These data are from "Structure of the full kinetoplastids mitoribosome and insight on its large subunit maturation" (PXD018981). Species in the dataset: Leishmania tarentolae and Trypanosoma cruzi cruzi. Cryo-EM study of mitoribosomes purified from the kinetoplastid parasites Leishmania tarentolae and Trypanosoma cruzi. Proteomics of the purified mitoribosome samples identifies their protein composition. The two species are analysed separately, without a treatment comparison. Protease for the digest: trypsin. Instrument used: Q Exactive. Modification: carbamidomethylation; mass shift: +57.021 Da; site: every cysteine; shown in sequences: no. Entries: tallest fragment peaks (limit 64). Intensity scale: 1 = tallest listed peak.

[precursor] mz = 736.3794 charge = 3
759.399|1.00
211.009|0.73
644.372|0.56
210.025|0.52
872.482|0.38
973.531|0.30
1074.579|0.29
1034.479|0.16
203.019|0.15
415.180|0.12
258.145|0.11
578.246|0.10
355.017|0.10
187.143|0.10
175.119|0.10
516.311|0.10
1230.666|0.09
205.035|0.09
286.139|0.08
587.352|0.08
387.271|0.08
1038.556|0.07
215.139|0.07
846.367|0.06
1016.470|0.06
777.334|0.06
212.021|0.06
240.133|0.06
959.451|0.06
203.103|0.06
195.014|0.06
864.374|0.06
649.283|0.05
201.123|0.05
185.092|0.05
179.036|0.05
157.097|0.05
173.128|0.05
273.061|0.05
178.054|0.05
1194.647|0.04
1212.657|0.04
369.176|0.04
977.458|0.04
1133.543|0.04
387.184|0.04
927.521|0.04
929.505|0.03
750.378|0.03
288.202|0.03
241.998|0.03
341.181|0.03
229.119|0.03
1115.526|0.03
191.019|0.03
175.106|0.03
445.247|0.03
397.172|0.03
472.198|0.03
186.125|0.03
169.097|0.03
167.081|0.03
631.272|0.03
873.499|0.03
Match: N[+0.9840]GLEYAQSLGVTTIDGAEVIR
Confidence in the match: 98%
Competing matches: none close
Mass error: +2.1 ppm
Explained intensity: 66%
Bonds covered: 18 of 20
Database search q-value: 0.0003
Measured neutral mass: 2206.116 Da
Explained peaks: y1+ 175.12 | y2+ 288.20 | y3+ 387.27 | y4+ 516.31 | y5+ 587.35 | y6+ 644.37 | y7+ 759.40 | y8+ 872.48 | y9+ 973.53 | y10+ 1074.58 | y12+ 1230.67 | b3+ 286.14 | b4+ 415.18 | b5+ 578.25 | b6+ 649.28 | b7+ 777.33 | b8+ 864.37 | b9+ 977.46 | b10+ 1034.48 | b11+ 1133.54 | y12-H2O+ 1212.66 | b4-H2O+ 397.17 | b6-H2O+ 631.27 | b8-H2O+ 846.37 | b9-H2O+ 959.45 | b10-H2O+ 1016.47 | b11-H2O+ 1115.53 | a3+ 258.15 | a4+ 387.18 | int(GV) 157.10 | int(SL-CO) 173.13 | int(TT-CO) 175.11 | int(TT-H2O) 185.09 | int(TI-CO) 187.14 | int(SL) 201.12 | int(TT) 203.10 | int(TI) 215.14 | int(ID) 229.12